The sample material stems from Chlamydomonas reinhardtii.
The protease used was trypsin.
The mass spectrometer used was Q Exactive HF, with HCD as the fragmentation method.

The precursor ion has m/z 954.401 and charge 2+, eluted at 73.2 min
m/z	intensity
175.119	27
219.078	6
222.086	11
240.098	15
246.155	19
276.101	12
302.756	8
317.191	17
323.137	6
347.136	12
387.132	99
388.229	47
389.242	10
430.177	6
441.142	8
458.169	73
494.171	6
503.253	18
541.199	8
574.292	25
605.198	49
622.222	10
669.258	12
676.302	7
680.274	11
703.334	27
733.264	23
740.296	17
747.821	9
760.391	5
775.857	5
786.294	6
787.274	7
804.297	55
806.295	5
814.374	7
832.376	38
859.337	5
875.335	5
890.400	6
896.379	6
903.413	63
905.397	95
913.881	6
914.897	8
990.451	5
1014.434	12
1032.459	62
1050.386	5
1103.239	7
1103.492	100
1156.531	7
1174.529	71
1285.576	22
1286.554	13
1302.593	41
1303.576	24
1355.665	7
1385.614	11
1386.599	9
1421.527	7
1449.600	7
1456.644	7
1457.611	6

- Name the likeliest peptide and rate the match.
    QQM(ox)AMQAAEAEEADAAAR, 90%

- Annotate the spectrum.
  [(175.119, "y1"), (219.078, "int(M(ox)A)"), (240.098, "b2-NH3"), (246.155, "y2"), (276.101, "int(QM(ox))"), (317.191, "y3"), (347.136, "int(QM(ox)A)"), (387.132, "b3-NH3"), (388.229, "y4"), (458.169, "b4-NH3"), (503.253, "y5"), (574.292, "y6"), (703.334, "y7"), (832.376, "y8"), (859.337, "b8-NH3"), (903.413, "y9"), (1032.459, "y10"), (1103.492, "y11"), (1174.529, "y12"), (1302.593, "y13")]